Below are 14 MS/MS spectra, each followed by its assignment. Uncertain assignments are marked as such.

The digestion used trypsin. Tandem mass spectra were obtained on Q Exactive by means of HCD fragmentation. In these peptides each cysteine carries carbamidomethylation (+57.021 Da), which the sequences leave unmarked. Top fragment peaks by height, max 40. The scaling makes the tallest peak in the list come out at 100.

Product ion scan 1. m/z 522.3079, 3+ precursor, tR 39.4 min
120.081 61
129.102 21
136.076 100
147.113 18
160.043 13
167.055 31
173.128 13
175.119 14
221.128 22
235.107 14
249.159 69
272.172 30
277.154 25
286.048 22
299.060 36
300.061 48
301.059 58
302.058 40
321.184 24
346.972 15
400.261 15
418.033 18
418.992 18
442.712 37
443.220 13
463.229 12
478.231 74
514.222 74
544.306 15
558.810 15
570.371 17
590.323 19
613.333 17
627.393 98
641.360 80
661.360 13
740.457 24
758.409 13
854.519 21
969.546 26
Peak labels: 129.102 -> y1-18, 147.113 -> y1, 321.184 -> y7^2, 400.261 -> y4, 544.306 -> y6, 613.333 -> b7, 641.360 -> y7
Putative IDs:
* VASGVQAIVVPGSGPVK [fairly high, 90%]
Chemical formula: C70H121N19O21 | Calculated monoisotopic mass: 1563.8984 Da

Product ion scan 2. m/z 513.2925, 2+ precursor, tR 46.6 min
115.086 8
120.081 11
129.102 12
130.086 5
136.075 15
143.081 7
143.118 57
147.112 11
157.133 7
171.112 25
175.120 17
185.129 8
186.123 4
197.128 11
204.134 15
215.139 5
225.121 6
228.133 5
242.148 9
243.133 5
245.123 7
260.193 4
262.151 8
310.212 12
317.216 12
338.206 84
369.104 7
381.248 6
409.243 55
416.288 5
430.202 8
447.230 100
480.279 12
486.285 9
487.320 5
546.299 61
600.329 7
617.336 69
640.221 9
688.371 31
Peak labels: 115.086 -> AA-28 internal, 143.081 -> AA internal, 143.118 -> AV-28 internal, 157.133 -> LA-28 internal, 171.112 -> AV internal, 175.120 -> y1, 185.129 -> LA internal, 197.128 -> a2, 225.121 -> b2, 228.133 -> AVG internal, 242.148 -> AAV internal, 245.123 -> y2-17, 262.151 -> y2, 310.212 -> a3, 338.206 -> b3, 381.248 -> a4, 409.243 -> b4, 430.202 -> y4-17, 447.230 -> y4, 480.279 -> b5, 546.299 -> y5, 617.336 -> y6, 688.371 -> y7
Putative IDs:
* (-17.03)-QLLAAVGQSR [high, 99%]
Chemical formula: C44H76N14O14 | Calculated monoisotopic mass: 1024.5665 Da

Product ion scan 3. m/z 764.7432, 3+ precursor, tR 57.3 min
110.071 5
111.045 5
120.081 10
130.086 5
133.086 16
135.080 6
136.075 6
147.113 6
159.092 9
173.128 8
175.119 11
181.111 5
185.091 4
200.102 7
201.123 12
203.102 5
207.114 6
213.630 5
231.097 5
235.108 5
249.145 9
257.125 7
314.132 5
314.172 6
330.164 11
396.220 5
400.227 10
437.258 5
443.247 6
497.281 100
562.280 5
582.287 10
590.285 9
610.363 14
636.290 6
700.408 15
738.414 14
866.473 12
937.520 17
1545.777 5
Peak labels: 173.128 -> a2, 175.119 -> y1, 200.102 -> AQ internal, 201.123 -> b2, 249.145 -> y4^2, 257.125 -> QQ internal, 330.164 -> b3, 396.220 -> PLAN internal, 400.227 -> y3, 443.247 -> b4, 497.281 -> y4, 582.287 -> PLANAD internal, 590.285 -> b5, 610.363 -> y5, 738.414 -> y6, 866.473 -> y7, 937.520 -> y8
Putative IDs:
* SLELM(+15.99)PLANADAIAQQLPPQR [high, 99%]
Chemical formula: C99H166N28O32S | Calculated monoisotopic mass: 2291.1944 Da

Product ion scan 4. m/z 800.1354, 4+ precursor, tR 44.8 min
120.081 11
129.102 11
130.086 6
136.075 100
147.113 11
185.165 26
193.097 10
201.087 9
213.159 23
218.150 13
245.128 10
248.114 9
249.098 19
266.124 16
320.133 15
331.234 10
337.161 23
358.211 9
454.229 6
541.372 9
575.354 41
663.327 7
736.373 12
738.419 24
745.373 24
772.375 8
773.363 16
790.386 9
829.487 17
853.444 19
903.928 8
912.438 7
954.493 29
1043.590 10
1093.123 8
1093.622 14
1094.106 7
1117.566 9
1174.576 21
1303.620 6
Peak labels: 120.081 -> Imm-F, 129.102 -> y1-18, 130.086 -> y1-17, 136.075 -> Imm-Y, 147.113 -> y1, 201.087 -> AE internal, 218.150 -> y2, 245.128 -> PF internal, 248.114 -> b2-18, 249.098 -> b2-17, 266.124 -> b2, 320.133 -> b3-17, 331.234 -> y3, 337.161 -> b3, 358.211 -> PFL internal, 454.229 -> PLNE internal, 575.354 -> y5, 663.327 -> b12-17^2, 736.373 -> b13-18^2, 738.419 -> y6, 745.373 -> b13^2, 772.375 -> b7-18, 773.363 -> y15^2, 790.386 -> b7, 853.444 -> y7, 903.928 -> b17-17^2, 912.438 -> b17^2, 954.493 -> y8, 1174.576 -> y10, 1303.620 -> y11
Putative IDs:
* QHAPLNEPKPETFYGGGAEGYTDYPFLAK [high, 99%]
Chemical formula: C148H209N35O45 | Calculated monoisotopic mass: 3196.5142 Da

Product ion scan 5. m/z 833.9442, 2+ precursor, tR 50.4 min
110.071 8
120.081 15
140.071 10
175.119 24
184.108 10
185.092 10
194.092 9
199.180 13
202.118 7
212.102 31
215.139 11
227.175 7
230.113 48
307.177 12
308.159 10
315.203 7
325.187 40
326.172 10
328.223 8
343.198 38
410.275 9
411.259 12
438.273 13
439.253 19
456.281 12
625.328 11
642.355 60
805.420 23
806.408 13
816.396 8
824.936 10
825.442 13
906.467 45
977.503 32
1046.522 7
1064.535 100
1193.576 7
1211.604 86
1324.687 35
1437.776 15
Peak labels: 120.081 -> Imm-F, 175.119 -> y1, 199.180 -> LL-28 internal, 202.118 -> a2, 212.102 -> b2-18, 215.139 -> TL internal, 227.175 -> LL internal, 230.113 -> b2, 315.203 -> a3, 325.187 -> b3-18, 326.172 -> b3-17, 328.223 -> TLL internal, 343.198 -> b3, 438.273 -> b4-18, 439.253 -> b4-17, 456.281 -> b4, 625.328 -> y6-17, 642.355 -> y6, 805.420 -> y7, 824.936 -> parent-18^2, 825.442 -> parent-18^2 13C, 906.467 -> y8, 977.503 -> y9, 1046.522 -> y10-18, 1064.535 -> y10, 1211.604 -> y11, 1324.687 -> y12, 1437.776 -> y13
Putative IDs:
* QTLLFSATYPAGIER [high, 99%]
Chemical formula: C76H119N19O23 | Calculated monoisotopic mass: 1665.8726 Da

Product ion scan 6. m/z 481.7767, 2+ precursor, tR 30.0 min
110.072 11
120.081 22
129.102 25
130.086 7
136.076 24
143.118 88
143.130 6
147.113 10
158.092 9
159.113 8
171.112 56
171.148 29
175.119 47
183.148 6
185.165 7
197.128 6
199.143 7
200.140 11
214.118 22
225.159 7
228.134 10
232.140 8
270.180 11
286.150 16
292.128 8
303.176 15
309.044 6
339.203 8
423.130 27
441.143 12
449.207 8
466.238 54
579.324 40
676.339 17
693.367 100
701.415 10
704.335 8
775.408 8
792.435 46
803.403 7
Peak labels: 136.076 -> Imm-Y, 143.118 -> a2, 158.092 -> y1-17, 171.112 -> b2, 175.119 -> y1, 200.140 -> NI-28 internal, 214.118 -> VN internal, 228.134 -> NI internal, 270.180 -> b3, 286.150 -> y2-17, 292.128 -> YQ internal, 303.176 -> y2, 466.238 -> y3, 579.324 -> y4, 676.339 -> y5-17, 693.367 -> y5, 775.408 -> y6-17, 792.435 -> y6
Putative IDs:
* GLVNIYQR [low, 50%]
* GLVNLYQR [low, 50%]
These differ only by I and L, which have the same mass.

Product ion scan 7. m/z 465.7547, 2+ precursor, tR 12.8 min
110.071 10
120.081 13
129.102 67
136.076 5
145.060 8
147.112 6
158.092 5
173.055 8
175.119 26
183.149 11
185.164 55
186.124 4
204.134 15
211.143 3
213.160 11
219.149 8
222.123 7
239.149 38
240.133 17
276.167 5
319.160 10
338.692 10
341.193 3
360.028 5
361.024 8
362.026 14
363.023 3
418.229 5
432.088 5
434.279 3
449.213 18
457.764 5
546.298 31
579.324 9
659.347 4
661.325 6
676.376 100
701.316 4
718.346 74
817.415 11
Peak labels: 158.092 -> y1-17, 175.119 -> y1, 185.164 -> a2, 213.160 -> b2, 546.298 -> y5, 661.325 -> y6, 701.316 -> y7-17, 718.346 -> y7, 817.415 -> y8
Putative IDs:
* LVGDGSQVR [high, 99%]
Chemical formula: C38H67N13O14 | Calculated monoisotopic mass: 929.4930 Da

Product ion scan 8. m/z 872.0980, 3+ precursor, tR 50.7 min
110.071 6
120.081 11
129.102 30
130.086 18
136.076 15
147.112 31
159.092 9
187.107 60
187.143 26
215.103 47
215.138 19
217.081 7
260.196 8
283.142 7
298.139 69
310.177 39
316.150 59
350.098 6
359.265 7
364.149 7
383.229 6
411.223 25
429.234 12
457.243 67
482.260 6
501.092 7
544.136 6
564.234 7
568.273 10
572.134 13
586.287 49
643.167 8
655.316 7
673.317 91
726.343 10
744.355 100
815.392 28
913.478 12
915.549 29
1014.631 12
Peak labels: 120.081 -> Imm-F, 129.102 -> y1-18, 130.086 -> y1-17, 147.112 -> y1, 260.196 -> y2, 359.265 -> y3, 915.549 -> y8
Putative IDs:
* SKLENM(+15.99)FANM(+15.99)TDGEVSELNIVLK [low, 60%]

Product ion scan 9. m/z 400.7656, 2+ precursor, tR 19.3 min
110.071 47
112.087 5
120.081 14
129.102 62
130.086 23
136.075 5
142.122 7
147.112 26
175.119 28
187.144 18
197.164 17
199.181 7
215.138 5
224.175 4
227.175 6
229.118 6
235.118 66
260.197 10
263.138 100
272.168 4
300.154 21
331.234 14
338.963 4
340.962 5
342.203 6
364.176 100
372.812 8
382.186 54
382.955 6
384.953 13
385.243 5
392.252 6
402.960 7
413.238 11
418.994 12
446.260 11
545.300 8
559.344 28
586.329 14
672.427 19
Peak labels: 129.102 -> y1-18, 130.086 -> y1-17, 147.112 -> y1, 224.175 -> b2-18, 260.197 -> y2, 331.234 -> y3, 392.252 -> parent-17^2, 446.260 -> y4, 559.344 -> y5, 672.427 -> y6
Putative IDs:
* KIIDALK [low, 50%]
* KLIDALK [low, 50%]
These differ only by I and L, which have the same mass.

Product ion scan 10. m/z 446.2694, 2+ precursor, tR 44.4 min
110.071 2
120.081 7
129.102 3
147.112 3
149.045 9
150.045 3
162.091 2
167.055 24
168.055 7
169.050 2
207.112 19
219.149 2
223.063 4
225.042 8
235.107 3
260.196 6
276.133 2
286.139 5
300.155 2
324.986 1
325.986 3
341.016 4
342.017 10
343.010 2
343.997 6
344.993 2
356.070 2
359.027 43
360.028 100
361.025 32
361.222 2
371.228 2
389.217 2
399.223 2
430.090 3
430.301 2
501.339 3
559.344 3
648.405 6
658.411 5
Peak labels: 120.081 -> Imm-F, 129.102 -> y1-18, 147.112 -> y1, 260.196 -> y2, 430.301 -> y4, 501.339 -> y5, 648.405 -> y6
Putative IDs:
* SGVFAGLLK [fairly high, 90%]
Chemical formula: C42H70N10O11 | Calculated monoisotopic mass: 890.5226 Da

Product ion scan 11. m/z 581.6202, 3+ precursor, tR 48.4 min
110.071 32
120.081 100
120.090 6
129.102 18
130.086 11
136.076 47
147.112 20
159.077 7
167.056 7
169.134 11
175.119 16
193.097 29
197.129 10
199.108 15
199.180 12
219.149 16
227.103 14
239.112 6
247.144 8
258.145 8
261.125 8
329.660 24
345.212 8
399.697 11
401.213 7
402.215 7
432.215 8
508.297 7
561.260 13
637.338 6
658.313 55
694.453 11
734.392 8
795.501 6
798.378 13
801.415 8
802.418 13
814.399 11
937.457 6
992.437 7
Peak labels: 120.081 -> Imm-F, 136.076 -> Imm-Y, 159.077 -> b2, 169.134 -> VP-28 internal, 175.119 -> y1, 197.129 -> VP internal, 199.108 -> PE-28 internal, 227.103 -> PE internal, 329.660 -> y5^2, 432.215 -> y3, 561.260 -> y4, 658.313 -> y5, 814.399 -> y7
Putative IDs:
* TGFYM(+15.99)SLIGVPEEQR [fairly high, 90%]
Chemical formula: C77H119N19O25S | Calculated monoisotopic mass: 1741.8345 Da

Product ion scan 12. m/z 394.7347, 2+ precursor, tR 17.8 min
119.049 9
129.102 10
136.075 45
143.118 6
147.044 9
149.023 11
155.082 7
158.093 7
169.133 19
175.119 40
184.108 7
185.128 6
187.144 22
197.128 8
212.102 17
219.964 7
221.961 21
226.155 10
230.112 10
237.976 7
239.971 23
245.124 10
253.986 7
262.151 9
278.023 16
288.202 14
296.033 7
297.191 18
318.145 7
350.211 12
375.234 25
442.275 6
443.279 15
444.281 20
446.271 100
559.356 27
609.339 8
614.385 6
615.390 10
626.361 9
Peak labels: 158.093 -> y1-17, 175.119 -> y1, 185.128 -> IA internal, 212.102 -> b3-18, 230.112 -> b3, 245.124 -> y2-17, 262.151 -> y2, 350.211 -> y7-18^2, 375.234 -> y3, 446.271 -> y4, 559.356 -> y5
Putative IDs:
* AGTIALSR [high, 99%]
Chemical formula: C33H61N11O11 | Calculated monoisotopic mass: 787.4552 Da

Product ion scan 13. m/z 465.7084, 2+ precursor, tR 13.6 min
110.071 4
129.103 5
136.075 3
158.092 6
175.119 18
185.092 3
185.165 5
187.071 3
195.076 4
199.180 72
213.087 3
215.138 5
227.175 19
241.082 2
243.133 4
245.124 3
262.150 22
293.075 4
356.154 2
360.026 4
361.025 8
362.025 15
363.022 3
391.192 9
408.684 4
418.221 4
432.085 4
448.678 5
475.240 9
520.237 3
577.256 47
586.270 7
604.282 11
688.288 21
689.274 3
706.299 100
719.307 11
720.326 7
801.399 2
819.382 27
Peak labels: 158.092 -> y1-17, 175.119 -> y1, 195.076 -> b2-17, 408.684 -> y7^2, 418.221 -> y3, 475.240 -> y4, 586.270 -> y5-18, 604.282 -> y5, 719.307 -> y6
Putative IDs:
* NPDEGGWR [high, 99%]
Chemical formula: C39H55N13O14 | Calculated monoisotopic mass: 929.3991 Da

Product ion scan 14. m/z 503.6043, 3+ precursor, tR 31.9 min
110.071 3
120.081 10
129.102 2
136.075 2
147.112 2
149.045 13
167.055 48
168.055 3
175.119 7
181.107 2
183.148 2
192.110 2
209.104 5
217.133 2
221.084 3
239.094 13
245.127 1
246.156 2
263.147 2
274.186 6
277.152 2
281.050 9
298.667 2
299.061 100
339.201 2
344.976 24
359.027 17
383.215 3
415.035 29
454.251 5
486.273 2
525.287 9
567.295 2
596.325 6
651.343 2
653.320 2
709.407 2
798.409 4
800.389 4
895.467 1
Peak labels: 110.071 -> Imm-H, 120.081 -> Imm-F, 175.119 -> y1, 192.110 -> y3^2, 217.133 -> a2, 245.127 -> b2, 246.156 -> y2, 263.147 -> y5^2, 298.667 -> y6^2, 383.215 -> y3, 454.251 -> y4, 486.273 -> b4, 525.287 -> y5, 567.295 -> y11-18^2, 596.325 -> y6, 709.407 -> y7, 800.389 -> b7, 895.467 -> y9
Putative IDs:
* FPLQQADLAAAHAR [high, 99%]
Chemical formula: C67H105N21O19 | Calculated monoisotopic mass: 1507.7896 Da